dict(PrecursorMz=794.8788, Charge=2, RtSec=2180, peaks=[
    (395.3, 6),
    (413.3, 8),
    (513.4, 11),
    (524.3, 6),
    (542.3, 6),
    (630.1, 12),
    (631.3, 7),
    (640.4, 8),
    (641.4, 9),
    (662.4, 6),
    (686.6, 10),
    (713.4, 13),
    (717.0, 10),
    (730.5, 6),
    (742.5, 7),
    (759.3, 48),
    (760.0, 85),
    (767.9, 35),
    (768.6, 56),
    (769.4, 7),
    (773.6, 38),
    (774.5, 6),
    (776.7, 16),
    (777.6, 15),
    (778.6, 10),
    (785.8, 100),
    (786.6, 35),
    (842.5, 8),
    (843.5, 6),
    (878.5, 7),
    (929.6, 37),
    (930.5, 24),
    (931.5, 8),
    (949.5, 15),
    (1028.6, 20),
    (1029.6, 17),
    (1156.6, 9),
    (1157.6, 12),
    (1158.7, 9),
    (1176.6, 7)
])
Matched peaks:
mz,ion
662.4,y5
878.5,y7 +TD
949.5,y8 +A
1176.6,y10 +NI
717.0,y13++ +NAA
413.3,b4
640.4,b6 +NI
759.3,y6-H2O
395.3,b4-H2O
785.8,p-H2O++
Potential peptides:
1. [Carbamyl]-INAANIATDDERDK | 35%
Measured neutral mass: 1587.743 Da

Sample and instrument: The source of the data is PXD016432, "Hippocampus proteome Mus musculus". The specimen is from Mus musculus. Proteins were cut into peptides with trypsin. Data were collected with CID fragmentation on Orbitrap Fusion ETD. Expect fragment mass errors of up to 0.5 m/z.